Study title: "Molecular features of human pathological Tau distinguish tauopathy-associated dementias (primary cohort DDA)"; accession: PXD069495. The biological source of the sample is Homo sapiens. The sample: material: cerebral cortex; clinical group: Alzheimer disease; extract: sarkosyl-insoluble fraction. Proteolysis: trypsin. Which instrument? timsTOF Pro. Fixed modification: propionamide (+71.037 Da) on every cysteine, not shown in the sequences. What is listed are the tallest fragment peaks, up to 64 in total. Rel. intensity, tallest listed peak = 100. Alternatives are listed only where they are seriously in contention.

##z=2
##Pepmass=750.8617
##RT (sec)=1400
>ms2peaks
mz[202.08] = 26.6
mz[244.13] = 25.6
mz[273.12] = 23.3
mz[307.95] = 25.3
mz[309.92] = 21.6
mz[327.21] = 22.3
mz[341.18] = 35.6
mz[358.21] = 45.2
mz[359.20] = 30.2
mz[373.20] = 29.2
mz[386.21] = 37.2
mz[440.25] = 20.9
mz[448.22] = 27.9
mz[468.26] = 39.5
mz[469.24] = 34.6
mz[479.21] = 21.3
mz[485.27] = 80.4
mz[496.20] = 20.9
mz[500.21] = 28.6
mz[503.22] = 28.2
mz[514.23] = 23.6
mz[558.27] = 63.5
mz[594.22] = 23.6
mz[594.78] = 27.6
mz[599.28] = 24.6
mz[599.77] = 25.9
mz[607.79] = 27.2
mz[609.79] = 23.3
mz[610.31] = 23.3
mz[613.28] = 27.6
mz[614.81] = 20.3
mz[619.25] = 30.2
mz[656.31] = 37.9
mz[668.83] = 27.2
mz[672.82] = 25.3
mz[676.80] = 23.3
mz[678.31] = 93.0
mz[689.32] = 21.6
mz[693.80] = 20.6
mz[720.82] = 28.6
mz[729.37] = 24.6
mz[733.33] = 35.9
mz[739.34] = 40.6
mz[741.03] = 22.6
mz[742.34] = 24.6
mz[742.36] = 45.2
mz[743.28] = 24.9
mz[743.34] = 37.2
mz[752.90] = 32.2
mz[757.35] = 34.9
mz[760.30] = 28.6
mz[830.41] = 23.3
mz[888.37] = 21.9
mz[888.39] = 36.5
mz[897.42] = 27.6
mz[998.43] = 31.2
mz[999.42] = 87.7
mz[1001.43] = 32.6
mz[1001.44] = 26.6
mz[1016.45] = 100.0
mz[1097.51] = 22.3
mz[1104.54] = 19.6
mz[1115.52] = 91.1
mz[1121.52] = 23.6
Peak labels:
514.23: y4
757.35: y6 +KD
888.39: y7 +M
1016.45: y8 +Q
1115.52: y9 +V
558.27: y9^2+
614.81: y10^2+ +I
273.12: b3 +ASN
386.21: b4 +I
244.13: y2-18
739.34: y6-18
998.43: y8-18
999.42: y8-17
500.21: y8-17^2+
1097.51: y9-18
742.36: precursor-17^2+
Interpretation: ASNIVQMKDDHDK (prob. 99%)
Modifications: none; Chemical formula: C61H101N19O23S; Monoisotopic mass: 1499.7038 Da; Precursor mass error: +3.3 ppm; Bond coverage: 6 of 12; Taxon: Homo sapiens; Cleavage: one end was not made by the enzyme; Residues the ladder does not order: A1-N3, K8-D9, D10-K13